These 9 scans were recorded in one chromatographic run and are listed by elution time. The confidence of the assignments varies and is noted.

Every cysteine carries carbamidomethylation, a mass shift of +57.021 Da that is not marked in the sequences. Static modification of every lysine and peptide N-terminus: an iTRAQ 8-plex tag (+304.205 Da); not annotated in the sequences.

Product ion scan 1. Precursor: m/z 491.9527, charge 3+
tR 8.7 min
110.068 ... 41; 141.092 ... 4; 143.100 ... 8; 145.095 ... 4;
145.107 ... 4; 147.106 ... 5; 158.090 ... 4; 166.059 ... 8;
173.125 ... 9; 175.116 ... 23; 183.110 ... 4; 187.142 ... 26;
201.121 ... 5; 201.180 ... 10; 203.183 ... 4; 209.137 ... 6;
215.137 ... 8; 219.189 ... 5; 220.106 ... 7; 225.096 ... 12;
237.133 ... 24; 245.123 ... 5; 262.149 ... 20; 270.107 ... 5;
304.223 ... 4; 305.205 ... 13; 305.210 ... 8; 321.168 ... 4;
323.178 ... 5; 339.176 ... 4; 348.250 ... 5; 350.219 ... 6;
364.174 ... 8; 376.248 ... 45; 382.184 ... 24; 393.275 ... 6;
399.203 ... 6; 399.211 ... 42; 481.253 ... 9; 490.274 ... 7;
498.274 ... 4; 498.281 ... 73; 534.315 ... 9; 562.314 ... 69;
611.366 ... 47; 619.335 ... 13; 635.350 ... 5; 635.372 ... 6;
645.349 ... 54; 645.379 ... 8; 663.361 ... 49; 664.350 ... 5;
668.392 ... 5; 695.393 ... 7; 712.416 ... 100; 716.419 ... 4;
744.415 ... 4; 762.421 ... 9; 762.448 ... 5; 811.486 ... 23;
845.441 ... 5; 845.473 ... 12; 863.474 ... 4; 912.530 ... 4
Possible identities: {"ADATVTIVHSR": 0.99}
Ions assigned:
110.068 ... 41 (H immonium); 141.092 ... 4 (?); 143.100 ... 8 (?); 145.095 ... 4 (?);
145.107 ... 4 (?); 147.106 ... 5 (?); 158.090 ... 4 (y1-NH3+); 166.059 ... 8 (?);
173.125 ... 9 (?); 175.116 ... 23 (y1+); 183.110 ... 4 (?); 187.142 ... 26 (int. TI-CO);
201.121 ... 5 (int. TV); 201.180 ... 10 (?); 203.183 ... 4 (?); 209.137 ... 6 (?);
215.137 ... 8 (int. TI); 219.189 ... 5 (?); 220.106 ... 7 (?); 225.096 ... 12 (int. HS);
237.133 ... 24 (int. VH); 245.123 ... 5 (y2-NH3+); 262.149 ... 20 (y2+); 270.107 ... 5 (?);
304.223 ... 4 (?); 305.205 ... 13 (?); 305.210 ... 8 (whole tag); 321.168 ... 4 (?);
323.178 ... 5 (?); 339.176 ... 4 (?); 348.250 ... 5 (a1+); 350.219 ... 6 (int. IVH);
364.174 ... 8 (?); 376.248 ... 45 (b1+); 382.184 ... 24 (y3-NH3+); 393.275 ... 6 (?);
399.203 ... 6 (?); 399.211 ... 42 (y3+); 481.253 ... 9 (y4-NH3+); 490.274 ... 7 (?);
498.274 ... 4 (?); 498.281 ... 73 (y4+); 534.315 ... 9 (a3+); 562.314 ... 69 (b3+);
611.366 ... 47 (y5+); 619.335 ... 13 (?); 635.350 ... 5 (?); 635.372 ... 6 (?);
645.349 ... 54 (b4-H2O+); 645.379 ... 8 (?); 663.361 ... 49 (b4+); 664.350 ... 5 (?);
668.392 ... 5 (?); 695.393 ... 7 (y6-NH3+); 712.416 ... 100 (y6+); 716.419 ... 4 (?);
744.415 ... 4 (b5-H2O+); 762.421 ... 9 (b5+); 762.448 ... 5 (?); 811.486 ... 23 (y7+);
845.441 ... 5 (?); 845.473 ... 12 (b6-H2O+); 863.474 ... 4 (b6+); 912.530 ... 4 (y8+)

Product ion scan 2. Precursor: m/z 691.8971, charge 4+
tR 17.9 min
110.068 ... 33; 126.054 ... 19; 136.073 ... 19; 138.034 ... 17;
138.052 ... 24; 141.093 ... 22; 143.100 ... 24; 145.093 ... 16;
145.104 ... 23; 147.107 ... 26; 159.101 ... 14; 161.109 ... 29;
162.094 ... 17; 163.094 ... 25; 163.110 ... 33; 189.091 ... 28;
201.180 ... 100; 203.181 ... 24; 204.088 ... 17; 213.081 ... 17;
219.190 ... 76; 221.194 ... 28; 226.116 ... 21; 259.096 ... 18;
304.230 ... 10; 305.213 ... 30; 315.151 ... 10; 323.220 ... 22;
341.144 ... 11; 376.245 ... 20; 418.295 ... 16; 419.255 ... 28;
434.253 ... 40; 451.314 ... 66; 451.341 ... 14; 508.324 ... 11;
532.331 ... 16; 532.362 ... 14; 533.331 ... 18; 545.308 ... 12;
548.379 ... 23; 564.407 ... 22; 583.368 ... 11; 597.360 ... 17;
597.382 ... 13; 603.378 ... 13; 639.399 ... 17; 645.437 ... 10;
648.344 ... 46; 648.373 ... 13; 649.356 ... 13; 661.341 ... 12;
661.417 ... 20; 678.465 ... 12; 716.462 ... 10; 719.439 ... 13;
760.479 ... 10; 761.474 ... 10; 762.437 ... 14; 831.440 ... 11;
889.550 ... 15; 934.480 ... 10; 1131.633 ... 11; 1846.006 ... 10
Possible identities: {"EVDLKPQQSPDQLNLK": 0.90}
Ions assigned:
110.068 ... 33 (?); 126.054 ... 19 (?); 136.073 ... 19 (?); 138.034 ... 17 (?);
138.052 ... 24 (?); 141.093 ... 22 (?); 143.100 ... 24 (?); 145.093 ... 16 (?);
145.104 ... 23 (?); 147.107 ... 26 (?); 159.101 ... 14 (?); 161.109 ... 29 (?);
162.094 ... 17 (?); 163.094 ... 25 (?); 163.110 ... 33 (?); 189.091 ... 28 (?);
201.180 ... 100 (?); 203.181 ... 24 (?); 204.088 ... 17 (?); 213.081 ... 17 (?);
219.190 ... 76 (?); 221.194 ... 28 (?); 226.116 ... 21 (?); 259.096 ... 18 (?);
304.230 ... 10 (?); 305.213 ... 30 (whole tag); 315.151 ... 10 (?); 323.220 ... 22 (?);
341.144 ... 11 (?); 376.245 ... 20 (?); 418.295 ... 16 (?); 419.255 ... 28 (?);
434.253 ... 40 (b1+); 451.314 ... 66 (y1+); 451.341 ... 14 (?); 508.324 ... 11 (?);
532.331 ... 16 (?); 532.362 ... 14 (?); 533.331 ... 18 (b2+); 545.308 ... 12 (?);
548.379 ... 23 (?); 564.407 ... 22 (y2+); 583.368 ... 11 (?); 597.360 ... 17 (?);
597.382 ... 13 (b5++); 603.378 ... 13 (?); 639.399 ... 17 (?); 645.437 ... 10 (?);
648.344 ... 46 (b3+); 648.373 ... 13 (?); 649.356 ... 13 (?); 661.341 ... 12 (?);
661.417 ... 20 (y3-NH3+); 678.465 ... 12 (?); 716.462 ... 10 (?); 719.439 ... 13 (?);
760.479 ... 10 (?); 761.474 ... 10 (?); 762.437 ... 14 (?); 831.440 ... 11 (?);
889.550 ... 15 (?); 934.480 ... 10 (?); 1131.633 ... 11 (?); 1846.006 ... 10 (b11+)

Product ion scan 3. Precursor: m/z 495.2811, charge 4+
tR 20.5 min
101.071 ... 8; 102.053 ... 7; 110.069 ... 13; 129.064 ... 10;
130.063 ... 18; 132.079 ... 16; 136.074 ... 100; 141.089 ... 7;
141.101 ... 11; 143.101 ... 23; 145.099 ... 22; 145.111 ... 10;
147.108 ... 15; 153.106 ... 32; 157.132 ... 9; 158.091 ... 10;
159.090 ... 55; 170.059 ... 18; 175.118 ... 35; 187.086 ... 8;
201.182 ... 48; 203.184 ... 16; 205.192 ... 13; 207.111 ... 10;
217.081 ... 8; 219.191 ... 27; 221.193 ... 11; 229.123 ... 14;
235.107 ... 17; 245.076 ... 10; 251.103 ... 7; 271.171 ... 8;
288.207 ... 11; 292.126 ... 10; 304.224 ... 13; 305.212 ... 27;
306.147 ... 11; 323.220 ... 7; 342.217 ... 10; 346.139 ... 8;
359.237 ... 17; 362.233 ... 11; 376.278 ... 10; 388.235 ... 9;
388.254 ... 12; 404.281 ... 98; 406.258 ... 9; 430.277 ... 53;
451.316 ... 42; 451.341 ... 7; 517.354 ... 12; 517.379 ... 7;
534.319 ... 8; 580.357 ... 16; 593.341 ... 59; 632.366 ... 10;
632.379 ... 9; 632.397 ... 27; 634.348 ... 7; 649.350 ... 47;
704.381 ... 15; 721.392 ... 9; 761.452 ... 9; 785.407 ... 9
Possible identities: {"HEVDLDTNIWK": 0.55, "AKEESNMEK": 0.05}
Ions assigned, taking the likeliest candidate:
101.071 ... 8 (?); 102.053 ... 7 (?); 110.069 ... 13 (H immonium); 129.064 ... 10 (?);
130.063 ... 18 (?); 132.079 ... 16 (?); 136.074 ... 100 (?); 141.089 ... 7 (?);
141.101 ... 11 (?); 143.101 ... 23 (?); 145.099 ... 22 (?); 145.111 ... 10 (?);
147.108 ... 15 (?); 153.106 ... 32 (?); 157.132 ... 9 (?); 158.091 ... 10 (?);
159.090 ... 55 (W immonium); 170.059 ... 18 (?); 175.118 ... 35 (?); 187.086 ... 8 (?);
201.182 ... 48 (?); 203.184 ... 16 (?); 205.192 ... 13 (?); 207.111 ... 10 (?);
217.081 ... 8 (?); 219.191 ... 27 (?); 221.193 ... 11 (?); 229.123 ... 14 (?);
235.107 ... 17 (?); 245.076 ... 10 (?); 251.103 ... 7 (?); 271.171 ... 8 (?);
288.207 ... 11 (?); 292.126 ... 10 (?); 304.224 ... 13 (?); 305.212 ... 27 (whole tag);
306.147 ... 11 (?); 323.220 ... 7 (?); 342.217 ... 10 (?); 346.139 ... 8 (?);
359.237 ... 17 (?); 362.233 ... 11 (?); 376.278 ... 10 (?); 388.235 ... 9 (?);
388.254 ... 12 (?); 404.281 ... 98 (?); 406.258 ... 9 (?); 430.277 ... 53 (?);
451.316 ... 42 (y1+); 451.341 ... 7 (?); 517.354 ... 12 (?); 517.379 ... 7 (?);
534.319 ... 8 (?); 580.357 ... 16 (?); 593.341 ... 59 (?); 632.366 ... 10 (?);
632.379 ... 9 (?); 632.397 ... 27 (?); 634.348 ... 7 (?); 649.350 ... 47 (?);
704.381 ... 15 (y9++); 721.392 ... 9 (?); 761.452 ... 9 (?); 785.407 ... 9 (b4+)

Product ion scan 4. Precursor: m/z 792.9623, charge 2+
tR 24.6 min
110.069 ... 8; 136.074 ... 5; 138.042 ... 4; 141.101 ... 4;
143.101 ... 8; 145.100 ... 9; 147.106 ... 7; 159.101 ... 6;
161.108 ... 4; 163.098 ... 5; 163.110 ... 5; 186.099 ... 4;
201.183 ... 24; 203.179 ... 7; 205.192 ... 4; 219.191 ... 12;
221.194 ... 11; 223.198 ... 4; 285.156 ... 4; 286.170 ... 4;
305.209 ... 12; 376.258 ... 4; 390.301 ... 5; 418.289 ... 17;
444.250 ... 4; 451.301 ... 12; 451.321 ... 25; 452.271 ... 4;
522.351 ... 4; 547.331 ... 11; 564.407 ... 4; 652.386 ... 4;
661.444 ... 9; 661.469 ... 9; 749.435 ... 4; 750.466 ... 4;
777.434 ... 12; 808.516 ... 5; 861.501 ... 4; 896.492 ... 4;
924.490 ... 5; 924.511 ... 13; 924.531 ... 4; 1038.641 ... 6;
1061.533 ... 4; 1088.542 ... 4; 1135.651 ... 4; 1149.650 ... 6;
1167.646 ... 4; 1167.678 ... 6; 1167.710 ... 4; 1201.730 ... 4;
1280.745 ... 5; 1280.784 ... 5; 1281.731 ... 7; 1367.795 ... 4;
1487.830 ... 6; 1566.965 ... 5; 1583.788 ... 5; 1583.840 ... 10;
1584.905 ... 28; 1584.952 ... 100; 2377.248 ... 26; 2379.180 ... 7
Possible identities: {"IETEFPIK": 0.99}
Ions assigned:
110.069 ... 8 (?); 136.074 ... 5 (?); 138.042 ... 4 (?); 141.101 ... 4 (?);
143.101 ... 8 (?); 145.100 ... 9 (?); 147.106 ... 7 (?); 159.101 ... 6 (?);
161.108 ... 4 (?); 163.098 ... 5 (?); 163.110 ... 5 (?); 186.099 ... 4 (?);
201.183 ... 24 (?); 203.179 ... 7 (?); 205.192 ... 4 (?); 219.191 ... 12 (?);
221.194 ... 11 (?); 223.198 ... 4 (?); 285.156 ... 4 (?); 286.170 ... 4 (?);
305.209 ... 12 (whole tag); 376.258 ... 4 (?); 390.301 ... 5 (a1+); 418.289 ... 17 (b1+);
444.250 ... 4 (?); 451.301 ... 12 (?); 451.321 ... 25 (y1+); 452.271 ... 4 (?);
522.351 ... 4 (?); 547.331 ... 11 (b2+); 564.407 ... 4 (y2+); 652.386 ... 4 (?);
661.444 ... 9 (y3+); 661.469 ... 9 (?); 749.435 ... 4 (?); 750.466 ... 4 (?);
777.434 ... 12 (b4+); 808.516 ... 5 (y4+); 861.501 ... 4 (?); 896.492 ... 4 (a5+);
924.490 ... 5 (b5+); 924.511 ... 13 (?); 924.531 ... 4 (?); 1038.641 ... 6 (?);
1061.533 ... 4 (?); 1088.542 ... 4 (?); 1135.651 ... 4 (?); 1149.650 ... 6 (y7-H2O+);
1167.646 ... 4 (y7+); 1167.678 ... 6 (?); 1167.710 ... 4 (?); 1201.730 ... 4 (?);
1280.745 ... 5 (?); 1280.784 ... 5 (?); 1281.731 ... 7 (?); 1367.795 ... 4 (?);
1487.830 ... 6 (?); 1566.965 ... 5 (?); 1583.788 ... 5 (?); 1583.840 ... 10 (?);
1584.905 ... 28 (?); 1584.952 ... 100 (?); 2377.248 ... 26 (?); 2379.180 ... 7 (?)

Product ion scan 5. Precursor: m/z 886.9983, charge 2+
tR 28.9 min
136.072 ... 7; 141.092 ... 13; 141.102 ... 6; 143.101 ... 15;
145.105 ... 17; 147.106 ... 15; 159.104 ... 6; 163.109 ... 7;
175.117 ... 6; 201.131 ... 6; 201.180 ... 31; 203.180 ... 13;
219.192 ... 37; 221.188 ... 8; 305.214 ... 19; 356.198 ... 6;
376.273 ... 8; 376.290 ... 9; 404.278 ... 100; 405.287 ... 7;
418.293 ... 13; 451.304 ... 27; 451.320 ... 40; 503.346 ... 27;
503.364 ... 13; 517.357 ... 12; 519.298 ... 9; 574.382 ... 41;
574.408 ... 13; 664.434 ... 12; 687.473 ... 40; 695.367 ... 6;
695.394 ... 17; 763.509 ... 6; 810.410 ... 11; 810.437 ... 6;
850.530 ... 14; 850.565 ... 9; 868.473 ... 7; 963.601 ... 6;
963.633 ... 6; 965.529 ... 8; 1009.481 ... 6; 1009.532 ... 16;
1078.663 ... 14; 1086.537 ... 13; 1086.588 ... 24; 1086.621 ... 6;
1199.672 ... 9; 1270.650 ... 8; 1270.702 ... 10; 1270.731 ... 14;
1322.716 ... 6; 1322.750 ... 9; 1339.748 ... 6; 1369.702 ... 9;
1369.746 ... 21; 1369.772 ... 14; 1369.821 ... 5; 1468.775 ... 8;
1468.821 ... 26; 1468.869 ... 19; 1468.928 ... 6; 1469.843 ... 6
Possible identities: {"VVAIYIDEDK": 0.99}
Ions assigned:
136.072 ... 7 (?); 141.092 ... 13 (?); 141.102 ... 6 (?); 143.101 ... 15 (?);
145.105 ... 17 (?); 147.106 ... 15 (?); 159.104 ... 6 (?); 163.109 ... 7 (?);
175.117 ... 6 (?); 201.131 ... 6 (?); 201.180 ... 31 (?); 203.180 ... 13 (?);
219.192 ... 37 (?); 221.188 ... 8 (?); 305.214 ... 19 (whole tag); 356.198 ... 6 (?);
376.273 ... 8 (?); 376.290 ... 9 (a1+); 404.278 ... 100 (b1+); 405.287 ... 7 (?);
418.293 ... 13 (?); 451.304 ... 27 (?); 451.320 ... 40 (y1+); 503.346 ... 27 (b2+);
503.364 ... 13 (?); 517.357 ... 12 (?); 519.298 ... 9 (?); 574.382 ... 41 (b3+);
574.408 ... 13 (?); 664.434 ... 12 (?); 687.473 ... 40 (b4+); 695.367 ... 6 (?);
695.394 ... 17 (y3+); 763.509 ... 6 (?); 810.410 ... 11 (y4+); 810.437 ... 6 (?);
850.530 ... 14 (b5+); 850.565 ... 9 (?); 868.473 ... 7 (?); 963.601 ... 6 (?);
963.633 ... 6 (b6+); 965.529 ... 8 (?); 1009.481 ... 6 (?); 1009.532 ... 16 (?);
1078.663 ... 14 (b7+); 1086.537 ... 13 (?); 1086.588 ... 24 (?); 1086.621 ... 6 (?);
1199.672 ... 9 (?); 1270.650 ... 8 (?); 1270.702 ... 10 (y8+); 1270.731 ... 14 (?);
1322.716 ... 6 (b9+); 1322.750 ... 9 (?); 1339.748 ... 6 (?); 1369.702 ... 9 (?);
1369.746 ... 21 (y9+); 1369.772 ... 14 (?); 1369.821 ... 5 (?); 1468.775 ... 8 (?);
1468.821 ... 26 (?); 1468.869 ... 19 (?); 1468.928 ... 6 (?); 1469.843 ... 6 (?)

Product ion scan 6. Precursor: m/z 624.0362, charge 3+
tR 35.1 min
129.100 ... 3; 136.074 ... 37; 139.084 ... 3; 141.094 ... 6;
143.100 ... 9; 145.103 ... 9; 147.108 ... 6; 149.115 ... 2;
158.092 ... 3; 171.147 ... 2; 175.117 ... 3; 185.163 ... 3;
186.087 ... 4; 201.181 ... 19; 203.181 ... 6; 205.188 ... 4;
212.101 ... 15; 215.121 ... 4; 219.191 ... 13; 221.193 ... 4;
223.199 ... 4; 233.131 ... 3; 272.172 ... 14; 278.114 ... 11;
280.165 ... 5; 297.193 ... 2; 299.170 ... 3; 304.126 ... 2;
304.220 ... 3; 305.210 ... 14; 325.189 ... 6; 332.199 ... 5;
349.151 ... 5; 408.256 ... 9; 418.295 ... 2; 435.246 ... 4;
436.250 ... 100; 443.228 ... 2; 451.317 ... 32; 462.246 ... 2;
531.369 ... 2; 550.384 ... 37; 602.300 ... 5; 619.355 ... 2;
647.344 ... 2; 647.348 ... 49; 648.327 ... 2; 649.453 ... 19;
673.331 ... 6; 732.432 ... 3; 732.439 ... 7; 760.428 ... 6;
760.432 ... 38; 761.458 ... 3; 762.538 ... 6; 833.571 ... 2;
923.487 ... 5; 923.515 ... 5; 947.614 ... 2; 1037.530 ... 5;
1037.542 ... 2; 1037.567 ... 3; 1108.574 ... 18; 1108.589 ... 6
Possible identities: {"MPNIYNALVVK": 0.99}
Ions assigned:
129.100 ... 3 (?); 136.074 ... 37 (Y immonium); 139.084 ... 3 (?); 141.094 ... 6 (?);
143.100 ... 9 (?); 145.103 ... 9 (?); 147.108 ... 6 (?); 149.115 ... 2 (?);
158.092 ... 3 (int. NA-CO); 171.147 ... 2 (?); 175.117 ... 3 (?); 185.163 ... 3 (?);
186.087 ... 4 (int. NA); 201.181 ... 19 (?); 203.181 ... 6 (?); 205.188 ... 4 (?);
212.101 ... 15 (int. PN); 215.121 ... 4 (?); 219.191 ... 13 (?); 221.193 ... 4 (?);
223.199 ... 4 (?); 233.131 ... 3 (?); 272.172 ... 14 (?); 278.114 ... 11 (int. YN);
280.165 ... 5 (?); 297.193 ... 2 (?); 299.170 ... 3 (int. NAL); 304.126 ... 2 (?);
304.220 ... 3 (?); 305.210 ... 14 (whole tag); 325.189 ... 6 (int. PNI); 332.199 ... 5 (?);
349.151 ... 5 (int. YNA); 408.256 ... 9 (a1+); 418.295 ... 2 (?); 435.246 ... 4 (?);
436.250 ... 100 (b1+); 443.228 ... 2 (?); 451.317 ... 32 (y1+); 462.246 ... 2 (?);
531.369 ... 2 (?); 550.384 ... 37 (y2+); 602.300 ... 5 (?); 619.355 ... 2 (a3+);
647.344 ... 2 (?); 647.348 ... 49 (b3+); 648.327 ... 2 (?); 649.453 ... 19 (y3+);
673.331 ... 6 (int. PNIYNA); 732.432 ... 3 (a4+); 732.439 ... 7 (?); 760.428 ... 6 (?);
760.432 ... 38 (b4+); 761.458 ... 3 (?); 762.538 ... 6 (y4+); 833.571 ... 2 (y5+);
923.487 ... 5 (b5+); 923.515 ... 5 (?); 947.614 ... 2 (y6+); 1037.530 ... 5 (?);
1037.542 ... 2 (b6+); 1037.567 ... 3 (?); 1108.574 ... 18 (b7+); 1108.589 ... 6 (?)

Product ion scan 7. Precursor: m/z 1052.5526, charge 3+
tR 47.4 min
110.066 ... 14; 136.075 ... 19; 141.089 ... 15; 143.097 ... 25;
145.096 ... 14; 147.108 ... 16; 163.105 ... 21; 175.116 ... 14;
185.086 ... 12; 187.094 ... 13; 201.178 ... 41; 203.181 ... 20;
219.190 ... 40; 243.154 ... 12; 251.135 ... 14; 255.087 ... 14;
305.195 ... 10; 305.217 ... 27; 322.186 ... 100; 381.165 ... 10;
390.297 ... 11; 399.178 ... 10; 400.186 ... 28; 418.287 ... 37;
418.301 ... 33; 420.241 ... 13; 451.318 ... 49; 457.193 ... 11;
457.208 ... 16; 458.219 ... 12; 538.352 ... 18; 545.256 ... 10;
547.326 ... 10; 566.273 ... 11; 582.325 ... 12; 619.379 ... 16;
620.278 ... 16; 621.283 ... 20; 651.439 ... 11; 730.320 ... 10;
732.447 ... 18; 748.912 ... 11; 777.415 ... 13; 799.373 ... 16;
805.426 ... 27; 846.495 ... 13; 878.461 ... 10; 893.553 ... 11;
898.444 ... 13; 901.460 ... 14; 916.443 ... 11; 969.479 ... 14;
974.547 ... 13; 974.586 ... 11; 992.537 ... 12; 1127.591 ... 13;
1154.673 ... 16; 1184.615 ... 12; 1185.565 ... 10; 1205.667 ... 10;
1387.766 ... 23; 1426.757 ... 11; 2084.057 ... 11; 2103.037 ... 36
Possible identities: {"LSGGINQQGIDHYNSLFNELLSK": 0.99}
Ions assigned:
110.066 ... 14 (?); 136.075 ... 19 (Y immonium); 141.089 ... 15 (?); 143.097 ... 25 (?);
145.096 ... 14 (?); 147.108 ... 16 (?); 163.105 ... 21 (?); 175.116 ... 14 (?);
185.086 ... 12 (?); 187.094 ... 13 (?); 201.178 ... 41 (?); 203.181 ... 20 (?);
219.190 ... 40 (?); 243.154 ... 12 (?); 251.135 ... 14 (?); 255.087 ... 14 (?);
305.195 ... 10 (?); 305.217 ... 27 (?); 322.186 ... 100 (?); 381.165 ... 10 (?);
390.297 ... 11 (a1+); 399.178 ... 10 (?); 400.186 ... 28 (?); 418.287 ... 37 (?);
418.301 ... 33 (b1+); 420.241 ... 13 (?); 451.318 ... 49 (y1+); 457.193 ... 11 (?);
457.208 ... 16 (?); 458.219 ... 12 (?); 538.352 ... 18 (y2+); 545.256 ... 10 (?);
547.326 ... 10 (?); 566.273 ... 11 (?); 582.325 ... 12 (?); 619.379 ... 16 (b4+);
620.278 ... 16 (?); 621.283 ... 20 (?); 651.439 ... 11 (y3+); 730.320 ... 10 (?);
732.447 ... 18 (b5+); 748.912 ... 11 (?); 777.415 ... 13 (?); 799.373 ... 16 (?);
805.426 ... 27 (?); 846.495 ... 13 (b6+); 878.461 ... 10 (?); 893.553 ... 11 (y5+);
898.444 ... 13 (?); 901.460 ... 14 (b14++); 916.443 ... 11 (?); 969.479 ... 14 (?);
974.547 ... 13 (b7+); 974.586 ... 11 (?); 992.537 ... 12 (?); 1127.591 ... 13 (?);
1154.673 ... 16 (y7+); 1184.615 ... 12 (?); 1185.565 ... 10 (?); 1205.667 ... 10 (?);
1387.766 ... 23 (b11+); 1426.757 ... 11 (?); 2084.057 ... 11 (?); 2103.037 ... 36 (?)

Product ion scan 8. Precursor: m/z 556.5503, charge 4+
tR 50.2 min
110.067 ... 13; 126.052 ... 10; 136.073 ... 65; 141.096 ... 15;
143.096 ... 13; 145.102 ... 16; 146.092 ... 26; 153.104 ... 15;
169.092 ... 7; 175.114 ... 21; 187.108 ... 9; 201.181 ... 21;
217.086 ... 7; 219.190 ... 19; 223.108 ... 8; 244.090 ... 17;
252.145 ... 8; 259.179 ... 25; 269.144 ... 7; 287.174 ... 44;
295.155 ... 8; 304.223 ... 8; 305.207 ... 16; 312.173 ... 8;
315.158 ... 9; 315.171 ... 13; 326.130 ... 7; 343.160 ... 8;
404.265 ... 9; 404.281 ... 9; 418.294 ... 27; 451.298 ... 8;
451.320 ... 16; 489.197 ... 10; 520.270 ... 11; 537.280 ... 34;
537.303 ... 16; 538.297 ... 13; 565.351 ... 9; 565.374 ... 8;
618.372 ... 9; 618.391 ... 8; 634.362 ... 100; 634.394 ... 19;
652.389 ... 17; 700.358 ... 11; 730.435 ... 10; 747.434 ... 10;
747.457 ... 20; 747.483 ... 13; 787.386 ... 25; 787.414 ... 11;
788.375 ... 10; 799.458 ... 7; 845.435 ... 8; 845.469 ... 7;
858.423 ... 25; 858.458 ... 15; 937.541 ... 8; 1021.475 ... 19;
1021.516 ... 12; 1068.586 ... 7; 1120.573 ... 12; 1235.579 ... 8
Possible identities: {"LTDLLQDVYASYPQHR": 0.99}
Ions assigned:
110.067 ... 13 (?); 126.052 ... 10 (?); 136.073 ... 65 (Y immonium); 141.096 ... 15 (?);
143.096 ... 13 (?); 145.102 ... 16 (?); 146.092 ... 26 (?); 153.104 ... 15 (?);
169.092 ... 7 (?); 175.114 ... 21 (?); 187.108 ... 9 (?); 201.181 ... 21 (?);
217.086 ... 7 (?); 219.190 ... 19 (?); 223.108 ... 8 (?); 244.090 ... 17 (?);
252.145 ... 8 (?); 259.179 ... 25 (?); 269.144 ... 7 (y4++); 287.174 ... 44 (?);
295.155 ... 8 (y2-NH3+); 304.223 ... 8 (?); 305.207 ... 16 (?); 312.173 ... 8 (y2+);
315.158 ... 9 (?); 315.171 ... 13 (?); 326.130 ... 7 (?); 343.160 ... 8 (int. QDV);
404.265 ... 9 (?); 404.281 ... 9 (?); 418.294 ... 27 (b1+); 451.298 ... 8 (?);
451.320 ... 16 (?); 489.197 ... 10 (?); 520.270 ... 11 (y4-NH3+); 537.280 ... 34 (y4+);
537.303 ... 16 (?); 538.297 ... 13 (?); 565.351 ... 9 (?); 565.374 ... 8 (?);
618.372 ... 9 (?); 618.391 ... 8 (?); 634.362 ... 100 (b3+); 634.394 ... 19 (?);
652.389 ... 17 (?); 700.358 ... 11 (y5+); 730.435 ... 10 (?); 747.434 ... 10 (?);
747.457 ... 20 (b4+); 747.483 ... 13 (?); 787.386 ... 25 (y6+); 787.414 ... 11 (?);
788.375 ... 10 (?); 799.458 ... 7 (?); 845.435 ... 8 (?); 845.469 ... 7 (?);
858.423 ... 25 (y7+); 858.458 ... 15 (?); 937.541 ... 8 (?); 1021.475 ... 19 (y8+);
1021.516 ... 12 (?); 1068.586 ... 7 (?); 1120.573 ... 12 (y9+); 1235.579 ... 8 (y10+)

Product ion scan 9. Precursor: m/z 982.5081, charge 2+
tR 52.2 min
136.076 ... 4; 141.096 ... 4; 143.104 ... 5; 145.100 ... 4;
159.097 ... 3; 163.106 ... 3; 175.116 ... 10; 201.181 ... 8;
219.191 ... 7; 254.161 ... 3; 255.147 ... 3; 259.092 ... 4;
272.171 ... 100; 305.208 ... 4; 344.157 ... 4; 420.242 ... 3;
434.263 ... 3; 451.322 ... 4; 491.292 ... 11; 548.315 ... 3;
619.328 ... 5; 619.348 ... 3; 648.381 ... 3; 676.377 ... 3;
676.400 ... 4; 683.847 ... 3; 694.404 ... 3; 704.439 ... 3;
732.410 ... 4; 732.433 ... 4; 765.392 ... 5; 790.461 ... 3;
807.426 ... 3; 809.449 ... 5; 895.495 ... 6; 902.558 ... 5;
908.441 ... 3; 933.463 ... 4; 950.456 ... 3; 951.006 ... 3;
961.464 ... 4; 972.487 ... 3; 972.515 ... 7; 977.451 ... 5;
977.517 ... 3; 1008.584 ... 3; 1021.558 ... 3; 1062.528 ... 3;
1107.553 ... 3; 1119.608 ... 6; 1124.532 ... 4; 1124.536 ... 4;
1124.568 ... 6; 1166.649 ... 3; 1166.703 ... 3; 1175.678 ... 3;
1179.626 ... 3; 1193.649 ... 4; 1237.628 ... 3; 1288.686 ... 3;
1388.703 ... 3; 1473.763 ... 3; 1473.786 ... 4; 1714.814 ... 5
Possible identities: {"WGGALIELSAFQDPR": 0.99}
Ions assigned:
136.076 ... 4 (?); 141.096 ... 4 (?); 143.104 ... 5 (?); 145.100 ... 4 (?);
159.097 ... 3 (?); 163.106 ... 3 (?); 175.116 ... 10 (y1+); 201.181 ... 8 (?);
219.191 ... 7 (?); 254.161 ... 3 (y2-H2O+); 255.147 ... 3 (y2-NH3+); 259.092 ... 4 (?);
272.171 ... 100 (y2+); 305.208 ... 4 (?); 344.157 ... 4 (?); 420.242 ... 3 (?);
434.263 ... 3 (?); 451.322 ... 4 (?); 491.292 ... 11 (b1+); 548.315 ... 3 (b2+);
619.328 ... 5 (?); 619.348 ... 3 (?); 648.381 ... 3 (a4+); 676.377 ... 3 (b4+);
676.400 ... 4 (?); 683.847 ... 3 (?); 694.404 ... 3 (?); 704.439 ... 3 (?);
732.410 ... 4 (?); 732.433 ... 4 (?); 765.392 ... 5 (?); 790.461 ... 3 (?);
807.426 ... 3 (?); 809.449 ... 5 (?); 895.495 ... 6 (?); 902.558 ... 5 (?);
908.441 ... 3 (?); 933.463 ... 4 (y8+); 950.456 ... 3 (?); 951.006 ... 3 (?);
961.464 ... 4 (?); 972.487 ... 3 (?); 972.515 ... 7 (?); 977.451 ... 5 (?);
977.517 ... 3 (?); 1008.584 ... 3 (?); 1021.558 ... 3 (?); 1062.528 ... 3 (y9+);
1107.553 ... 3 (?); 1119.608 ... 6 (?); 1124.532 ... 4 (?); 1124.536 ... 4 (?);
1124.568 ... 6 (?); 1166.649 ... 3 (?); 1166.703 ... 3 (?); 1175.678 ... 3 (?);
1179.626 ... 3 (?); 1193.649 ... 4 (?); 1237.628 ... 3 (?); 1288.686 ... 3 (y11+);
1388.703 ... 3 (?); 1473.763 ... 3 (y14+); 1473.786 ... 4 (?); 1714.814 ... 5 (?)

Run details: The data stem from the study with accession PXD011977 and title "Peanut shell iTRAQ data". The sample was taken from Arachis hypogaea. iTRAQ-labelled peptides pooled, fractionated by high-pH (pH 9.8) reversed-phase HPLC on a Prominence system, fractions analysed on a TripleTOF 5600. Recorded for this sample: run type: fraction series; material: shell; extract: high-pH reversed-phase peptide fraction; itraq channels: mixed treatment conditions. Proteins were proteolysed with trypsin. The peptides were measured on TripleTOF 5600.